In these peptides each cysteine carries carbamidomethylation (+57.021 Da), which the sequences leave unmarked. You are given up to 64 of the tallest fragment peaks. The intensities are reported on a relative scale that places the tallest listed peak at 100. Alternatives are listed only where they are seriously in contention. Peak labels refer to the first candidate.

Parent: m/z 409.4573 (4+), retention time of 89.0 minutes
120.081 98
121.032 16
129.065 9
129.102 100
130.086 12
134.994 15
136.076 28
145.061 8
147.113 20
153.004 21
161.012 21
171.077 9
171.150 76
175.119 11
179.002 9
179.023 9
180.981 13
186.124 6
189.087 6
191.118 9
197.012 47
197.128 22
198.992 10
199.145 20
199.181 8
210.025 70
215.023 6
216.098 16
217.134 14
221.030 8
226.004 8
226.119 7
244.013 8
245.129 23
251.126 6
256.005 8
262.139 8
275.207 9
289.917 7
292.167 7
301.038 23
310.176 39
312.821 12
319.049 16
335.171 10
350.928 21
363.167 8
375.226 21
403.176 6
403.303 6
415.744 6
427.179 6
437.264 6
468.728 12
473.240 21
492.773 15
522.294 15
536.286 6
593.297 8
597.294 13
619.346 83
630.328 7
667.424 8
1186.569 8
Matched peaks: y1 = 147.113, y2 = 275.207, y3 = 403.303, y6^2+ = 415.744, b2 = 145.061, b3 = 216.098, b4 = 363.167, y1-H2O = 129.102, y1-NH3 = 130.086, a4 = 335.171, Imm-F = 120.081, Imm-Y = 136.076
Sequence: SGAFPSEEYTYKKK - high
Chemical formula: C75H111N17O24
Error: +0.8 ppm
Bond coverage: 7 of 13
Residues the ladder does not order: S1-G2, P5-E8, Y9-Y11

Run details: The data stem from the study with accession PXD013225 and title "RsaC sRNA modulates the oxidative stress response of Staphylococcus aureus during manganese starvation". The sample analysed here came from Staphylococcus aureus. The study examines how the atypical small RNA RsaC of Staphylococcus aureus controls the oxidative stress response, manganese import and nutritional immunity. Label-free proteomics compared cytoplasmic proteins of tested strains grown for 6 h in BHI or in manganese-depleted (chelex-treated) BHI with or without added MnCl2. Cytoplasmic protein extracts from cells grown 6 h, trypsin digestion, label-free spectral count nanoLC-MS/MS (TripleTOF 5600 or Q Exactive), in triplicate. Protein cleavage by trypsin.